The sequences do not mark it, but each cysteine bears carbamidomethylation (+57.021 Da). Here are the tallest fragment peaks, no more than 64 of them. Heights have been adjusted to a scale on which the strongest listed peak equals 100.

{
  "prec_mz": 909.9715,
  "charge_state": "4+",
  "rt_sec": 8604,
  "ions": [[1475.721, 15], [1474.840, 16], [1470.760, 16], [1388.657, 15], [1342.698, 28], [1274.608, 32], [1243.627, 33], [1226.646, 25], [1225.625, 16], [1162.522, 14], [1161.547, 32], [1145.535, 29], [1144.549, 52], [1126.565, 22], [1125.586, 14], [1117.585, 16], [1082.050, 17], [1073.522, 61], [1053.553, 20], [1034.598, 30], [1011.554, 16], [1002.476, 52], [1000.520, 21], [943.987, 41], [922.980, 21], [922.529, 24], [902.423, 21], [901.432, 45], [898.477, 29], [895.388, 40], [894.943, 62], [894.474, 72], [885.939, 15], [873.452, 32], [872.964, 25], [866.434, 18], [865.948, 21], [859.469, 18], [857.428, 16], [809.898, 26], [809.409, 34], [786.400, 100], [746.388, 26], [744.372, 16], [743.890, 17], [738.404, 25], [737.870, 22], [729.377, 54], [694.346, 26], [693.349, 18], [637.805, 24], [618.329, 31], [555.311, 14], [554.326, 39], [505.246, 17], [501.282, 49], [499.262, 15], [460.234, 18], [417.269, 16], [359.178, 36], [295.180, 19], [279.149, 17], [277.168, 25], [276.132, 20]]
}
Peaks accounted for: 554.33 [y4], 898.48 [y7], 1011.55 [y8], 1125.59 [y9], 1226.65 [y10], 809.41 [y13^2+], 865.95 [y14^2+], 943.99 [y16^2+], 1000.52 [y17^2+], 1082.05 [y18^2+], 1117.59 [y19^2+], 1225.63 [y21^2+], 276.13 [b2], 505.25 [b5], 618.33 [b6], 746.39 [b8], 859.47 [b9], 857.43 [y14-NH3^2+], 885.94 [y15-NH3^2+], 1073.52 [y18-NH3^2+]
Ranked matches:
#1 FQSAAIGALQEASEAYLVGLFEDTNLCAIHAK[Carbamyl]R [0.80]
Precursor neutral mass: 3635.857 Da

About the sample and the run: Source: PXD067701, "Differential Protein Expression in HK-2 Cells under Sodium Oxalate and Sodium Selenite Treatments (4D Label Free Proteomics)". The sample is from Homo sapiens. Sample conditions: strain: HK-2; material: cells. Enzymatic digestion was performed using trypsin. Instrument and fragmentation method: Q Exactive, HCD.